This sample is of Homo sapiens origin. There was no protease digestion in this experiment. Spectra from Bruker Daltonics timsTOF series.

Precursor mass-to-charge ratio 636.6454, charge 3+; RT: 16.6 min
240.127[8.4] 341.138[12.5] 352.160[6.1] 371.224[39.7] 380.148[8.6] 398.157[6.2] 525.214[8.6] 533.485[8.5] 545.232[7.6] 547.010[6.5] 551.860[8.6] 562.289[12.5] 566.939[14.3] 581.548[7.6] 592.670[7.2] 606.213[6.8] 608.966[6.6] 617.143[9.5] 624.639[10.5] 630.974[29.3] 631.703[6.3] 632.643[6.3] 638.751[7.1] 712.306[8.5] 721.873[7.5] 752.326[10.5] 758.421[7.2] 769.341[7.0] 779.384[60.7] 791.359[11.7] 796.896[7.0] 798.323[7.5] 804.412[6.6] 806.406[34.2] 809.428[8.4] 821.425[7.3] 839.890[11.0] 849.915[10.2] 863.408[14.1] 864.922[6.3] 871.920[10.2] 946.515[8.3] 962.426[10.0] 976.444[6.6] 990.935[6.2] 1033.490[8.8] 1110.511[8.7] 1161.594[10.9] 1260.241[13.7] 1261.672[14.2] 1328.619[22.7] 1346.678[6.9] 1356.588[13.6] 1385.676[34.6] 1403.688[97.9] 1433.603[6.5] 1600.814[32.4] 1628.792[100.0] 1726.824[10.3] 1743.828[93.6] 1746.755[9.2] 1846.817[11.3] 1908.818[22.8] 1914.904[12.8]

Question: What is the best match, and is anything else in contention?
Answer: {"EKLPGQGVHSQGQGPGANF": 0.99}

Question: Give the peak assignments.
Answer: b2-H2O at 240.127 | b3 at 371.224 | y6-NH3 at 545.232 | parent-NH3^3+ at 630.974 | y15-NH3^2+ at 712.306 | y16^2+ at 769.341 | b16^2+ at 779.384 | b17-NH3^2+ at 806.406 | b8 at 809.428 | b18-NH3^2+ at 863.408 | b18^2+ at 871.920 | b9 at 946.515 | y10 at 962.426 | b11 at 1161.594 | b13 at 1346.678 | b14-H2O at 1385.676 | b14 at 1403.688 | a17 at 1600.814 | b17 at 1628.792